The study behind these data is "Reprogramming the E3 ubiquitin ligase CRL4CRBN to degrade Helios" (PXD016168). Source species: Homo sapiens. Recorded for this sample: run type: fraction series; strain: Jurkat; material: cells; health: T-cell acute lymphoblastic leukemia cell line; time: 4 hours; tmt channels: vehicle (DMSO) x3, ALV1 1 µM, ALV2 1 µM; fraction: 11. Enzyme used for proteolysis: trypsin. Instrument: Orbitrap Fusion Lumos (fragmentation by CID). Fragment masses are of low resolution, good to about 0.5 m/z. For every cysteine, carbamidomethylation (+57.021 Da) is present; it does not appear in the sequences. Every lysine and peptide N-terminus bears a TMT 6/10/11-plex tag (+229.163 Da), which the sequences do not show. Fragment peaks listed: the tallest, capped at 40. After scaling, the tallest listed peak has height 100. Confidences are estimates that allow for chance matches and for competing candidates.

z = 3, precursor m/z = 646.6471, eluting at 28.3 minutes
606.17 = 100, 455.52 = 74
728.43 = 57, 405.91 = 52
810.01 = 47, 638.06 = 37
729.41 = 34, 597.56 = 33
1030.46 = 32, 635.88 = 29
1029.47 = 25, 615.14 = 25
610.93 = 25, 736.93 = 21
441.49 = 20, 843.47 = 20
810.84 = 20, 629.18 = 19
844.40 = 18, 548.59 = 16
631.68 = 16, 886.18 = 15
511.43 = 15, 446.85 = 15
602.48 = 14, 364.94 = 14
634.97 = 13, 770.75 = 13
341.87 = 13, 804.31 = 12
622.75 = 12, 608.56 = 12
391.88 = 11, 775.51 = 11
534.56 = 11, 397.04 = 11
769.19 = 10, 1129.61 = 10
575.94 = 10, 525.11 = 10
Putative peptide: GSHNGQVWDPQCAPR [0.99]
Modifications: only the fixed ones
Elemental formula: C79[13C]4H125N26[15N]O25S
Calculated mass: 1936.9165 Da
Mass error: +1.5 ppm
Explained intensity: 46%
Organism: Homo sapiens
Precursor neutral mass: 1936.919 Da
Order not shown by the fragments: G1-H3, N4-G5, P10-R15
Peaks accounted for: [(341.87, "b5(2+)"), (364.94, "y6(2+)"), (405.91, "b6(2+)"), (455.52, "b7(2+)"), (511.43, "b3"), (548.59, "b8(2+)"), (606.17, "b9(2+)"), (629.18, "y10(2+)"), (728.43, "y6"), (729.41, "y6 13C"), (843.47, "y7"), (1029.47, "y8")]